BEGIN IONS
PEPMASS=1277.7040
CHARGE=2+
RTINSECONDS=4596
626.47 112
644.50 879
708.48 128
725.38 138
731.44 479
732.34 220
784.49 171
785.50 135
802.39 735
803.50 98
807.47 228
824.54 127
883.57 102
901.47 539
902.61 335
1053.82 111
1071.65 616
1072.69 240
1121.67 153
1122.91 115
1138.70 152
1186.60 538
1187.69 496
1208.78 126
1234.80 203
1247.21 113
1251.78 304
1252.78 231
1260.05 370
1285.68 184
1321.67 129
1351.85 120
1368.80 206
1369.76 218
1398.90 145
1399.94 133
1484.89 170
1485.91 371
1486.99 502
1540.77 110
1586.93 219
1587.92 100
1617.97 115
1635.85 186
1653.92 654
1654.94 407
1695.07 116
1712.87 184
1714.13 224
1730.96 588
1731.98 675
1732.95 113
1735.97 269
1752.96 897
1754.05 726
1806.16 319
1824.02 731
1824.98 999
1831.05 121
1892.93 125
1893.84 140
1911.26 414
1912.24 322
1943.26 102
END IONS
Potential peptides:
#1 AVNDIVLVGSTSIVDGLVASPLASEK, probability 99%
Calculated monoisotopic mass: 2553.3901 Da | Bond coverage: 13 of 25 | Protein: Precursor of the S-layer proteins (slpA, Q183M8) | Organism: Clostridioides difficile | Measured neutral mass: 2553.393 Da
Labelled peaks: 1824.98 b19 M+1, 1752.96 b18, 644.50 y6, 802.39 y8, 1824.02 b19, 1754.05 b18 M+1, 1731.98 y18 M+1, 1653.92 b17, 1071.65 y11, 1730.96 y18, 901.47 y9, 1186.60 y12, 1187.69 y12 M+1, 731.44 y7, 1654.94 b17 M+1, 1485.91 y15, 902.61 y9 M+1, 1735.97 b18-NH3, 1072.69 y11 M+1, 807.47 b8-NH3, 732.34 y7 M+1, 1586.93 y16, 1369.76 b14 M+1, 1368.80 b14, 1635.85 b17-H2O, 1712.87 y18-H2O, 1285.68 y13, 784.49 y8-H2O, 1138.70 b12-H2O, 1398.90 y14, 725.38 b7, 1399.94 y14 M+1, 708.48 b7-NH3, 824.54 b8, 1351.85 b14-NH3, 626.47 y6-H2O, 1540.77 b16, 883.57 y9-H2O, 1587.92 y16 M+1, 803.50 y8 M+1

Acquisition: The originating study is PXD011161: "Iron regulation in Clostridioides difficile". The material is from Clostridioides difficile 050-P50-2011. Sample conditions: material: cells (cytoplasmic proteome); genotype: wild type; treatment: low iron; dose: 0.2 µM iron; time: exponential growth phase; medium: Clostridium difficile minimal medium (CDMM). The proteins underwent trypsin digestion. Data were collected with CID fragmentation on LTQ Orbitrap Elite. Low-resolution MS/MS; allow 0.5 m/z on fragment masses.